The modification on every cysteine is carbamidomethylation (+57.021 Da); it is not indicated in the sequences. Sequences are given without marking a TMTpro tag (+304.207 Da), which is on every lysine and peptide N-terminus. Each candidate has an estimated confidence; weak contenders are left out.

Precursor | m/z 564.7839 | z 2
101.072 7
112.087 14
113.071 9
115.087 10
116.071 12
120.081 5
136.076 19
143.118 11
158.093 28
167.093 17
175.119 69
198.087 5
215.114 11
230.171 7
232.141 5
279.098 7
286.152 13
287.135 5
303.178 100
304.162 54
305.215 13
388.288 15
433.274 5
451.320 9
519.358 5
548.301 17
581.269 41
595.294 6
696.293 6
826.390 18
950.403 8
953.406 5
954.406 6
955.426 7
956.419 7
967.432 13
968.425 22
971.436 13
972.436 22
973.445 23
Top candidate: QDYDAGR
How sure: probable, 95%
Modifications: only the fixed ones
Elemental formula: C41[13C]7H74N12[15N]2O17
Calculated mass: 1127.5532 Da
Error: +0.0 ppm
Explained intensity: 56%
Backbone bonds with an ion: 5 of 6
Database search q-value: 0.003
Species: Homo sapiens
Observed mass: 1127.553 Da
Order taken from the database: Y3-D4
Annotation:
  101.072 imm(Q)
  112.087 imm(R-NH3)
  136.076 imm(Y)
  158.093 y1-NH3
  175.119 y1
  215.114 y2-NH3
  232.141 y2
  279.098 internal DY
  286.152 y3-NH3
  303.178 y3
  305.215 cleaved tag
  433.274 b1
  548.301 b2
  581.269 y5
  696.293 y6
  826.390 b4

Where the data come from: The material is from Homo sapiens. Protease for the digest: trypsin. These are HCD spectra acquired on Q Exactive.